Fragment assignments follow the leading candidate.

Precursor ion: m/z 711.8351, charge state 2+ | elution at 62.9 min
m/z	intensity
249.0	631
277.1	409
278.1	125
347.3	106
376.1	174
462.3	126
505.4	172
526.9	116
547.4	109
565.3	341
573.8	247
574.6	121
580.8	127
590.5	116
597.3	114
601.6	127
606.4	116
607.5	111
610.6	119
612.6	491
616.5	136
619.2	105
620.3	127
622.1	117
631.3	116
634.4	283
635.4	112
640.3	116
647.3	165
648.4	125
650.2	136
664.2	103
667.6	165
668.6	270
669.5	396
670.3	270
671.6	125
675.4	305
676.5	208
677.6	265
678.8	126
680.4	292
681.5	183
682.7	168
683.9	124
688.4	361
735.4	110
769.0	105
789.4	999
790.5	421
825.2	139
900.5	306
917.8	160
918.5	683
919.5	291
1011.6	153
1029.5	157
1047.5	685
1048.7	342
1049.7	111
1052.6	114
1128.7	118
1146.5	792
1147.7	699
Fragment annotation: 347.3 [y3 +AEK], 462.3 [y4 +D], 688.4 [y6 +PE], 789.4 [y7 +T], 918.5 [y8 +E], 1047.5 [y9 +E], 1146.5 [y10 +V], 573.8 [y10++], 277.1 [b2 +YI], 376.1 [b3 +V], 505.4 [b4 +E], 634.4 [b5 +E], 735.4 [b6 +T], 1029.5 [y9-H2O], 616.5 [b5-H2O], 606.4 [a5], 635.4 [b5 13C], 790.5 [y7 13C], 919.5 [y8 13C], 1048.7 [y9 13C]
Top hit: YIVEETPEDAEK
Estimated probability: 99%
Theoretical neutral mass: 1421.6562 Da
Intensity explained: 44%

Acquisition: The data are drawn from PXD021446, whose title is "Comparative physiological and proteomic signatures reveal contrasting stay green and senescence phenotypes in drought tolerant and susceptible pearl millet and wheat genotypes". Organisms in this study: Triticum aestivum and [Pennisetum] glaucum subsp. monodii. Sample details: extract: total protein, SDS-PAGE pre-fractionated, in-gel tryptic digest. Proteolysis was carried out with trypsin. Instrument: LTQ Orbitrap Elite, CID. Expect fragment mass errors of up to 0.5 m/z.